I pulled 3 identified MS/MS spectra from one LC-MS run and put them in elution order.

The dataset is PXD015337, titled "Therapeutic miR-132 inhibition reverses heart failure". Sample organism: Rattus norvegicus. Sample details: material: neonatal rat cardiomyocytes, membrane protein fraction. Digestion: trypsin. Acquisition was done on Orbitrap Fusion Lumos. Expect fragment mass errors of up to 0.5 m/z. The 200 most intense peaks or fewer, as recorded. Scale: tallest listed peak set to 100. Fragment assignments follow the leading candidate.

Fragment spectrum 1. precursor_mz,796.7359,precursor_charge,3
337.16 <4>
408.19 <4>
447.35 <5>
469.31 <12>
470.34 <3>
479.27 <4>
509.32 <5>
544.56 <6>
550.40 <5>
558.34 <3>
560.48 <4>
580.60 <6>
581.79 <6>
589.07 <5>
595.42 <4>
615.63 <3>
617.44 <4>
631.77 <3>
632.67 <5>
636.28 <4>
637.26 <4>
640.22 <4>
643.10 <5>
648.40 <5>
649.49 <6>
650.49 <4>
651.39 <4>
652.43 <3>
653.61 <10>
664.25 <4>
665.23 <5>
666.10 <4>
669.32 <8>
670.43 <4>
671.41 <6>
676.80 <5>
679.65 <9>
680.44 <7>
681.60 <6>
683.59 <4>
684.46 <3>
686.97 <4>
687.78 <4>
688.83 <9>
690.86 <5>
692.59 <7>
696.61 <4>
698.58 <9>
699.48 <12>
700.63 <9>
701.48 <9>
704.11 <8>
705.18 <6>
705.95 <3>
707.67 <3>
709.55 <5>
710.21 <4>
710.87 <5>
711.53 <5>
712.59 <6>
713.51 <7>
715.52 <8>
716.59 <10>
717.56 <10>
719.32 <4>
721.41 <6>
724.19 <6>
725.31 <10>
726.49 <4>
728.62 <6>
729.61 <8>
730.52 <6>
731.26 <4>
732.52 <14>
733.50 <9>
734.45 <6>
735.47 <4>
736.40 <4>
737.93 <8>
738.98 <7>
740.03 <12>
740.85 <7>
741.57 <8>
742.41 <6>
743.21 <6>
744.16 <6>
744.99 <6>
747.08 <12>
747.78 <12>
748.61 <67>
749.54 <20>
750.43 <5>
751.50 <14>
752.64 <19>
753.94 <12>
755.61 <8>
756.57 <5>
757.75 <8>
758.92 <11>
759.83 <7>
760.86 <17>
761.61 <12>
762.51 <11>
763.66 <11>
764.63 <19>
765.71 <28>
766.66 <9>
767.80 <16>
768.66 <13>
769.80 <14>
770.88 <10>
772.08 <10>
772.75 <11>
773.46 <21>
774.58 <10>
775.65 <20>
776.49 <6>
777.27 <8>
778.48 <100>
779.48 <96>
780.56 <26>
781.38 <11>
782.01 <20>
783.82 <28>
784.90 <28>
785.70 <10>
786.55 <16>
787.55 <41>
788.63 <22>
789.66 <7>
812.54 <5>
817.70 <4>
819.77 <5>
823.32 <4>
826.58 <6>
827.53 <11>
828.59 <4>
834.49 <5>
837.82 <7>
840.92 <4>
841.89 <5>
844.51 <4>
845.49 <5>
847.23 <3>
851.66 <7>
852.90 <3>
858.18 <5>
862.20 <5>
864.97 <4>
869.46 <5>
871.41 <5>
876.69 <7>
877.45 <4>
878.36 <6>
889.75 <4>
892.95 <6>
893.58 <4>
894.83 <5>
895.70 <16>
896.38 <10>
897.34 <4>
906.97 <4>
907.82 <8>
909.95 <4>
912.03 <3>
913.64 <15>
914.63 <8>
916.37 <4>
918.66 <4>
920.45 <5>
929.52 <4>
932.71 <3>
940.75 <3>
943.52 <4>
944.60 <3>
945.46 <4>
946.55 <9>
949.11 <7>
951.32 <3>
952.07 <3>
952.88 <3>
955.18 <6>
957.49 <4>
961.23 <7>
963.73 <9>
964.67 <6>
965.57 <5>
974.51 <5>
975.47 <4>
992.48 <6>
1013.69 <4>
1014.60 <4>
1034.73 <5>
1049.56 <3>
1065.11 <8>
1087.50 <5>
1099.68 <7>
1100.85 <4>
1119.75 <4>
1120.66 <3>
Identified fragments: y4 at 469.31, y6 +QQ at 725.31, y8 +ST at 913.64, y18^2+ at 963.73, b9 at 992.48, b13^2+ at 688.83, b15^2+ +VS at 782.01, b17^2+ or y8-17 at 896.38, y4 13C at 470.34, y6 13C at 726.49, y8 13C at 914.63
Peptide: METTHSFGTPSISVSTQQPPKK
ID confidence: 90%
Other candidates: n/a
Mass error: +2.8 ppm | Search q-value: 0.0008 | From protein: Lipoma-preferred partner homolog (Lpp, Q5XI07) | Taxon: Rattus norvegicus

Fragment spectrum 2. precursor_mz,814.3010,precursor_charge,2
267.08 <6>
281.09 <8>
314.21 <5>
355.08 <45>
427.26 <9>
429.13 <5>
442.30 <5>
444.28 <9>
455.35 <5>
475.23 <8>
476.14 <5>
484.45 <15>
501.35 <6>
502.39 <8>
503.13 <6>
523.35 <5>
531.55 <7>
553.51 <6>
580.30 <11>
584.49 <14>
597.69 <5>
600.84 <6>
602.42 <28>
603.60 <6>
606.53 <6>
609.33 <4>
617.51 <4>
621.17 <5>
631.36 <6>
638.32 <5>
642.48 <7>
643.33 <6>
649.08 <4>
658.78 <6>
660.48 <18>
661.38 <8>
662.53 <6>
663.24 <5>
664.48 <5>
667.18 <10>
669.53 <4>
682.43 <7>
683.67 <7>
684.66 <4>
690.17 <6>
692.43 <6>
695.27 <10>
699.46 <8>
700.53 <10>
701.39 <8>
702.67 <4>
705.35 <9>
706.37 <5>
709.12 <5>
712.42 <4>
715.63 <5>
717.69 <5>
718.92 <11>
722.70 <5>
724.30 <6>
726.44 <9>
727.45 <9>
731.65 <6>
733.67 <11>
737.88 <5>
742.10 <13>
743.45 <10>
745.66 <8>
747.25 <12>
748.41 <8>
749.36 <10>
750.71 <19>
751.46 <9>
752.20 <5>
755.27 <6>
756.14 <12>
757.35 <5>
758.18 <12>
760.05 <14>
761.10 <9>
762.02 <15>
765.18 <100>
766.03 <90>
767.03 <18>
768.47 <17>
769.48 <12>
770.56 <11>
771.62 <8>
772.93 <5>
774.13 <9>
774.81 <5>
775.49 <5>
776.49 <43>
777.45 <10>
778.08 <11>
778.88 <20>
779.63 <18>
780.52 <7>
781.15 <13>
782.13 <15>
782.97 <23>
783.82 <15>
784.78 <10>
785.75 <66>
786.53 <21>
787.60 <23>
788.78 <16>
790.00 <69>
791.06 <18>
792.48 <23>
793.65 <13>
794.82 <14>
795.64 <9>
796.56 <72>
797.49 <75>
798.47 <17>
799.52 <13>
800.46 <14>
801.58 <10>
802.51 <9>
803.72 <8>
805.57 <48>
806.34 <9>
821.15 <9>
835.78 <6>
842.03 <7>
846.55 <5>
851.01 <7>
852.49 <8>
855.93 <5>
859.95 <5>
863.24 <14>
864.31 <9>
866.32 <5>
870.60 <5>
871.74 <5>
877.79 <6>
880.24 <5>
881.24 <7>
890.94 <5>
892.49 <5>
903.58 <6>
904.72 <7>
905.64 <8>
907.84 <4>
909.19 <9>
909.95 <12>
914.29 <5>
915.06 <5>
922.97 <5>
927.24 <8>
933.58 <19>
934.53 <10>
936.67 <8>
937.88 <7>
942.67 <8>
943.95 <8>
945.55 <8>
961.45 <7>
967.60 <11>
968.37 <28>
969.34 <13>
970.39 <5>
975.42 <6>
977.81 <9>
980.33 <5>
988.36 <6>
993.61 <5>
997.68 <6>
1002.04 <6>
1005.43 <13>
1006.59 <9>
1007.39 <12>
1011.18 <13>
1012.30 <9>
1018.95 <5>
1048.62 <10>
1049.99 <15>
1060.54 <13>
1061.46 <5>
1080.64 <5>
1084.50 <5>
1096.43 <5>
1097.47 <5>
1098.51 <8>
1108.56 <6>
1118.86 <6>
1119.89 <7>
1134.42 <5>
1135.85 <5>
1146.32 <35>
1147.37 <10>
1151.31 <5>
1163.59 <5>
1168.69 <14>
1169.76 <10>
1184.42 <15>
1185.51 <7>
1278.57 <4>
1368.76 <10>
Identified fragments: y5 at 580.30, y6 +D at 695.27, y9 +SAD at 968.37, y10 +E at 1097.47, y11 +S at 1184.42, y13 +LA at 1368.76, b4 at 444.28, b6 +SE at 660.48, b9 +SAD at 933.58, b10 +D at 1048.62, b11 +D at 1163.59, b12 +D at 1278.57, b4-17 at 427.26, b6-18 at 642.48, b8-18 at 800.46, prec-18^2+ at 805.57, b6 13C at 661.38, b9 13C at 934.53, y9 13C at 969.34, y11 13C at 1185.51
Peptide: MQLASESADDDDEDS
ID confidence: 90%
Other candidates: n/a
Mass error: +2.2 ppm | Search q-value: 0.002

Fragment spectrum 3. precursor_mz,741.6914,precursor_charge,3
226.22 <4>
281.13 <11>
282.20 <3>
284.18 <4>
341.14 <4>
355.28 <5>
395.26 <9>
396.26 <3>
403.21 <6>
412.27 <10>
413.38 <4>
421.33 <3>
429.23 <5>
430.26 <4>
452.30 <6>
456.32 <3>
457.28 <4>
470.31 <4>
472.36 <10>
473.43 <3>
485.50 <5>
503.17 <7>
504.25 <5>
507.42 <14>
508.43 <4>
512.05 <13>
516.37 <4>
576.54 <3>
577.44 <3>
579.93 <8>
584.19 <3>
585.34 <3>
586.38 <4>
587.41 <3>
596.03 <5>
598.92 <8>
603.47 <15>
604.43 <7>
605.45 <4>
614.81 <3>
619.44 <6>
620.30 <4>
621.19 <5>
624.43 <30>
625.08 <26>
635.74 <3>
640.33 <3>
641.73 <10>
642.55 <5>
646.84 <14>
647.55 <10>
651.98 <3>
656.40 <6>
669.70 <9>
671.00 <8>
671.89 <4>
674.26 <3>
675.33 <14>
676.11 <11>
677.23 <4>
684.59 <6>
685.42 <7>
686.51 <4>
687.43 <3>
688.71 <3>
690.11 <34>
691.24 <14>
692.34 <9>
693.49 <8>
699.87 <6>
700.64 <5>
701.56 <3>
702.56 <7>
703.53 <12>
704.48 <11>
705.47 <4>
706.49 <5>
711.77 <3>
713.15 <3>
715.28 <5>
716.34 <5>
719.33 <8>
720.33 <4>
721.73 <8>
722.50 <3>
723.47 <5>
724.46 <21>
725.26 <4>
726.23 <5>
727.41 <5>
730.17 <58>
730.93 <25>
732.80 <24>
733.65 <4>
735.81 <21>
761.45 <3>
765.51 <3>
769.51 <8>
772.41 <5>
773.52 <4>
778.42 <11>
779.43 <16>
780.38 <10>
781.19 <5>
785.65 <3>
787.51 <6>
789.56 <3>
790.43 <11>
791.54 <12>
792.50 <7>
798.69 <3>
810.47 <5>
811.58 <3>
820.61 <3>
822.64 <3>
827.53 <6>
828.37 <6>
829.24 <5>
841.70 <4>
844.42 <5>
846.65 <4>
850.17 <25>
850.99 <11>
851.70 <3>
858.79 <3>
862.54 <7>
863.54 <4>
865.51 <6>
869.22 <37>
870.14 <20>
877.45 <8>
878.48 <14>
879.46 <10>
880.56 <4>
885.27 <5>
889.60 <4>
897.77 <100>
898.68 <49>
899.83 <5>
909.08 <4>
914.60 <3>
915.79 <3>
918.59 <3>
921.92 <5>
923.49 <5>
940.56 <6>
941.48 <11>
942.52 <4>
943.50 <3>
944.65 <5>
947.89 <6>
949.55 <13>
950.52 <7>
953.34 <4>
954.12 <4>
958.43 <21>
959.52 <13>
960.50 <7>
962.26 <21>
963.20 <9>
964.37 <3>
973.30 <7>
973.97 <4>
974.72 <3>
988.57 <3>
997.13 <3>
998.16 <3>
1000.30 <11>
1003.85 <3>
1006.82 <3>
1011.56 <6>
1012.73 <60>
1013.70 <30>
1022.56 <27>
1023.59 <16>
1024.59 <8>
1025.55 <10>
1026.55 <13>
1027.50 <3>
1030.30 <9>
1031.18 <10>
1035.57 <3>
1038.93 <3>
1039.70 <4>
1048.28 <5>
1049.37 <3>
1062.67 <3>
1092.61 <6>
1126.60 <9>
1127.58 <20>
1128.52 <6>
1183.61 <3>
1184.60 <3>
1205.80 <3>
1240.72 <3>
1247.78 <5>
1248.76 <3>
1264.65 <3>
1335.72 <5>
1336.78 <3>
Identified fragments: y4 at 507.42, y9 at 1022.56, y9^2+ at 512.05, y11^2+ +PK at 624.43, y12^2+ +M at 690.11, y15^2+ +PC(cam)T at 869.22, y16^2+ +G at 897.77, y17^2+ +E at 962.26, y18^2+ +T at 1012.73, b6 at 584.19, b4-18 at 412.27, b9-18 at 958.43, prec-18^3+ at 735.81, y4 13C at 508.43, b9-18 13C at 959.52, y9 13C at 1023.59
Peptide: QATEGPC(cam)TMPKPGVFDFVNK
ID confidence: 99%
Other candidates: n/a
Mass error: +1.1 ppm | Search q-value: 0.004 | From protein: Enoyl-CoA delta isomerase 2 (Eci2, Q5XIC0) | Taxon: Rattus norvegicus